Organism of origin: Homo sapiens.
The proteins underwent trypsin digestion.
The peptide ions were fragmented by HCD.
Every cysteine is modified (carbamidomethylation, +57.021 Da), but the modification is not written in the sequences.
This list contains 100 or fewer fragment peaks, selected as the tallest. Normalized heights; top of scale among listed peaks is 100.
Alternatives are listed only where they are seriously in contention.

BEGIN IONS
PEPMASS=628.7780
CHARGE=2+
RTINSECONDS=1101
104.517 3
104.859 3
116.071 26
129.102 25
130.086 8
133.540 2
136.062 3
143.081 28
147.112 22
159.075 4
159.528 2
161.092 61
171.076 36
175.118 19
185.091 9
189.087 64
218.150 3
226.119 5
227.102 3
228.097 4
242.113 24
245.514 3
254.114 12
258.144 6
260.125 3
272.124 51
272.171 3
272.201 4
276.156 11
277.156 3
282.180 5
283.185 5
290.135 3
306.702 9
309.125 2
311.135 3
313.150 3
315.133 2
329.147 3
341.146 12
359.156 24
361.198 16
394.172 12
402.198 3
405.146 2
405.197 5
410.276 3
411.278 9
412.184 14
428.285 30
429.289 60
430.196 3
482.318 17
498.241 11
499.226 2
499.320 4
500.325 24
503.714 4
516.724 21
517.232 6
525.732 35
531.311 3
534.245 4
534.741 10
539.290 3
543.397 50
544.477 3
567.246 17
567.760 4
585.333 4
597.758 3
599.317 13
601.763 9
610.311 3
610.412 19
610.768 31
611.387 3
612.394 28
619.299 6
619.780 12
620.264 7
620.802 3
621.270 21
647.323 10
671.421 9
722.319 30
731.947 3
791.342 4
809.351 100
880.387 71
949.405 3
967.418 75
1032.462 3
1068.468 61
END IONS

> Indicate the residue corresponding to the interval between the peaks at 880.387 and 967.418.
The difference is 87.031, which corresponds to serine (S), residue mass 87.032.

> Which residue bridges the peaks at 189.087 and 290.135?
Gap 101.048: threonine (T), residue mass 101.048.

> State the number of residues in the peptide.
Residues: 12.

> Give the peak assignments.
809.351 = y7 | 967.418 = y9 | 880.387 = y8 | 189.087 = b2 | 1068.468 = y10 | 161.092 = a2 | 272.124 = b3-18 | 171.076 = b2-18 | 525.732 = y10-18^2 | 722.319 = y6 | 129.102 = y1-18 | 359.156 = b4-18 | 242.113 = int. TSA-18 | 147.112 = y1 | 621.270 = y5 | 276.156 = y2 | 534.741 = y10^2 | 130.086 = y1-17 | 620.264 = parent-17^2 | 258.144 = y2-18 | 405.197 = y3 | 159.075 = int. SA | 791.342 = y7-18 | 534.245 = y4 | 260.125 = int. TSA | 949.405 = y9-18 | 290.135 = b3 | 430.196 = b5-18

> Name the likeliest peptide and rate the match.
STTSASTSEEEK
ID confidence: 99%

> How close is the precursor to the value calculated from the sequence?
The mass error is -0.1 ppm, as the calculated m/z is 628.7781.

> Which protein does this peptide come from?
NF-kappa-B-activating protein (NKAP, Q8N5F7), residues 171 to 182.